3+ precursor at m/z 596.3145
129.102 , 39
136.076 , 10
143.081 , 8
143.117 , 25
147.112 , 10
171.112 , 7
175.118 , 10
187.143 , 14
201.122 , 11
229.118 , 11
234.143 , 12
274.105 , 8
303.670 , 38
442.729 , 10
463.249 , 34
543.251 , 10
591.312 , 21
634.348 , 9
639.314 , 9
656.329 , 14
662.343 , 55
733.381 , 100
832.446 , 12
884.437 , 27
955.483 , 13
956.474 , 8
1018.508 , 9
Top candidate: (carb)-NKQELIDAVAAQTGASK
Assignment confidence: likely, 75%
Runners-up: NK(carb)QELIDAVAAQTGASK (long shot, 10%); something unlisted (long shot, 15%)
Too few site-determining ions to place the modification firmly.
Marked peaks, assuming the first: 129.102 -> y1-H2O, 143.081 -> int. AA, 143.117 -> int. AV-CO, 147.112 -> y1, 171.112 -> int. AV, 201.122 -> int. ID-CO, 229.118 -> int. ID, 234.143 -> y2, 442.729 -> b7 2+, 463.249 -> y5, 543.251 -> b4, 591.312 -> y6, 639.314 -> b5-NH3, 656.329 -> b5, 662.343 -> y7, 733.381 -> y8, 832.446 -> y9, 884.437 -> b7, 955.483 -> b8, 1018.508 -> y11

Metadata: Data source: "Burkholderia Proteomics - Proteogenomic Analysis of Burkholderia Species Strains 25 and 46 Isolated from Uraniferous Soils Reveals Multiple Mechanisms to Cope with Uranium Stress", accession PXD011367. organism=Burkholderia sp. H5.7(2011). The sample: strain: SRS-46; genome: SAMN08567954; material: cells; treatment: untreated (no uranium); dose: 0 µM uranium; time: 1 day; medium: 4 M medium with 0.04% yeast extract. Cleaved with trypsin. Measurements were performed with Q Exactive as the instrument.